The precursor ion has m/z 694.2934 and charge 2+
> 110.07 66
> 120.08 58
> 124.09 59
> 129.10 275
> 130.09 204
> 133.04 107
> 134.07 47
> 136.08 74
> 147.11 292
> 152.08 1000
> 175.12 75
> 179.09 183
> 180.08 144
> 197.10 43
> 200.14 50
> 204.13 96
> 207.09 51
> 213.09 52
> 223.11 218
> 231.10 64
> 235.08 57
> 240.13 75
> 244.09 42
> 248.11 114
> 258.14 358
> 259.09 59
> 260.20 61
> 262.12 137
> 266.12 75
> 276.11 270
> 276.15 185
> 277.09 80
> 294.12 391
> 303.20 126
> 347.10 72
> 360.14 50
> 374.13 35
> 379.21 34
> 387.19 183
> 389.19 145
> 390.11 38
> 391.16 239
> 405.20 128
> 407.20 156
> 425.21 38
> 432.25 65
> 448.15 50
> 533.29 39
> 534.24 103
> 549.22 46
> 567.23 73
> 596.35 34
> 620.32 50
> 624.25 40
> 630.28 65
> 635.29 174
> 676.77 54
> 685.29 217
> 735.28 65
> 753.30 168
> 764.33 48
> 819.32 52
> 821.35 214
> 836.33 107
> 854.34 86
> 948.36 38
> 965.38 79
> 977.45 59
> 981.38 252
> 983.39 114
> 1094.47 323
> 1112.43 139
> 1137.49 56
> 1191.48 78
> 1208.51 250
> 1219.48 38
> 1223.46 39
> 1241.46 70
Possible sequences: {"(ac)-HNLC(cam)GETEEEK": "99%"}
Elemental formula: C55H86N16O24S
Monoisotopic mass: 1386.5722 Da
Explained intensity: 74%
Backbone bonds with an ion: 10 of 10
Identified fragments: Imm-H 110.07 | y1-H2O 129.10 | y1-NH3 130.09 | Imm-C(cam) 133.04 | y1 147.11 | a1 152.08 | b1 180.08 | int(ET-H2O) 213.09 | int(ET) 231.10 | y2-H2O 258.14 | int(EE) 259.09 | a2 266.12 | b2-H2O 276.11 | y2 276.15 | b2-NH3 277.09 | b2 294.12 | int(C(cam)GE) 347.10 | int(ETE) 360.14 | a3 379.21 | y3-H2O 387.19 | b3-H2O 389.19 | y3 405.20 | b3 407.20 | int(C(cam)GET) 448.15 | y4 534.24 | b4-H2O 549.22 | b4 567.23 | b5 624.25 | y5 635.29 | precursor-H2O²⁺ 685.29 | b6-H2O 735.28 | b6 753.30 | y6 764.33 | y7 821.35 | b7-H2O 836.33 | b7 854.34 | b8-H2O 965.38 | y8 981.38 | b8 983.39 | y9 1094.47 | b9 1112.43 | y10-NH3 1191.48 | y10 1208.51 | b10-H2O 1223.46 | b10 1241.46

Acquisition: Organism(s): Homo sapiens. Conditions of this sample: clinical group: histologically normal; time: adult; material: testis; extract: SDS-PAGE gel protein fractionation; method: gel fractionation, LTQ Orbitrap Elite; fraction: 19. Digestion was done with trypsin. The data were collected using HCD fragmentation.